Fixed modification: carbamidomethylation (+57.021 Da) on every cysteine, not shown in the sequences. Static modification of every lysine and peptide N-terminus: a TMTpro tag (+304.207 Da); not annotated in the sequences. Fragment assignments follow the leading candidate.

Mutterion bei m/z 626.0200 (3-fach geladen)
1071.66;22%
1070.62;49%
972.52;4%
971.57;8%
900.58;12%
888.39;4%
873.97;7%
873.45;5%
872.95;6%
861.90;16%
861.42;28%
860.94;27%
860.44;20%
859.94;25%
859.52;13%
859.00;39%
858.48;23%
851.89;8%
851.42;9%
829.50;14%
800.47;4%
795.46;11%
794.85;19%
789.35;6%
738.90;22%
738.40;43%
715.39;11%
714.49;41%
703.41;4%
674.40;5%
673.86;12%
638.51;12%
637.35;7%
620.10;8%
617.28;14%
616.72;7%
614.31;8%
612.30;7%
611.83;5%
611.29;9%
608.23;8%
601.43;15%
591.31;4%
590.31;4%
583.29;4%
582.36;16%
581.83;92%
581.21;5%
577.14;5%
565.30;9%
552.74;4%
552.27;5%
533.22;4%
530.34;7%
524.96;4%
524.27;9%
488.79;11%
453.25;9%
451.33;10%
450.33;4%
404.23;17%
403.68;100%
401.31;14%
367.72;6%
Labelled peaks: 401.31 = y3, 530.34 = y4, 601.43 = y5, 714.49 = y6, 829.50 = y7, 900.58 = y8, 971.57 = y9, 1070.62 = y10, 590.31 = b2, 403.68 = b4(2+), 453.25 = b5(2+), 488.79 = b6(2+), 524.27 = b7(2+), 581.83 = b8(2+), 638.51 = b9(2+), 673.86 = b10(2+), 738.40 = b11(2+), 794.85 = b12(2+), 851.42 = b13(2+), 715.39 = y6 M+1, 972.52 = y9 M+1, 1071.66 = y10 M+1
Potential peptides:
  RETDVAADLAELLR 0.99
Molecular formula: C74[13C]7H139N21[15N]2O27
Theoretical neutral mass: 1875.0386 Da
Precursor error: -0.2 ppm
Intensity explained: 54%
Protein: Putative dipeptidase (KY5_6303, A0A291QHY0)
Residues: 188-201
Observed mass: 1875.038 Da
Order not shown by the fragments: R1-E2, T3-D4

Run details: The sample analysed here came from Streptomyces formicae. The sample: material: whole-cell biomass; medium: SFM agar; time: 5 days growth. The enzyme used for digestion was trypsin. Instrument: Orbitrap Eclipse, CID. MS2 resolution: low (0.5 m/z tolerance).